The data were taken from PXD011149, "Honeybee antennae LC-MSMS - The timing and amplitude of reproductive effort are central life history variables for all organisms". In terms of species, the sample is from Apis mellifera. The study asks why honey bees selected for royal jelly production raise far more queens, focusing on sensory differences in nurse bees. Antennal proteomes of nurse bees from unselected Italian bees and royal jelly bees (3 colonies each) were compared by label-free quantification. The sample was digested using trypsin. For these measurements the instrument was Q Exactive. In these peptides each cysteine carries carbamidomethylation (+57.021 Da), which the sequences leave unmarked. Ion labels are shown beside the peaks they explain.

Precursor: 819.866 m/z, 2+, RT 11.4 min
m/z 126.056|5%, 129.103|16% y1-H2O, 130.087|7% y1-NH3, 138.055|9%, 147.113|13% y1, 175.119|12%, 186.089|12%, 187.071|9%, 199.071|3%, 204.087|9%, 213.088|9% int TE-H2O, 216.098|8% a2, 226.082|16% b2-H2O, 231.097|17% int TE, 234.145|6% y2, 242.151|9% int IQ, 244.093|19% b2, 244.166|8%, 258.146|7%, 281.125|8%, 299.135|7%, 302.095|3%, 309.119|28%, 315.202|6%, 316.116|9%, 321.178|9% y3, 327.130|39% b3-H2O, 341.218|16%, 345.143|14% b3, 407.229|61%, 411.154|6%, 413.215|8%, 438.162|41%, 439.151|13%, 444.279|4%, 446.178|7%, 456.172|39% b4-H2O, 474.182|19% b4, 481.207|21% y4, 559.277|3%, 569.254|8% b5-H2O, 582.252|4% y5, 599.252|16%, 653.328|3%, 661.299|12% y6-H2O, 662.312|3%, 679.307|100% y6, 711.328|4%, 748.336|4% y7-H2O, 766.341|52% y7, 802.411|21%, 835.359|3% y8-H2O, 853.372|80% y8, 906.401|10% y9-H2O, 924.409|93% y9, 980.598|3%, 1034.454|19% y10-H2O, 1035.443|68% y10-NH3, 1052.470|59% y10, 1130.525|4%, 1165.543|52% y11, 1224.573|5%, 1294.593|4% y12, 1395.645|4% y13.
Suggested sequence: ENTEIQASSPTCSSK
Probability: 0.99
Formula: C64H107N19O29S
Theoretical neutral mass: 1637.7203 Da
Matched intensity: 70%
Cleavages seen: 13 of 14
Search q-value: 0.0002
Protein match: Nuclear pore complex protein Nup50 isoform X1 (LOC410864, A0A7M7GVT8)
Position in protein: 123-137
Precursor neutral mass: 1637.717 Da
Stretches of unproven order: E1-N2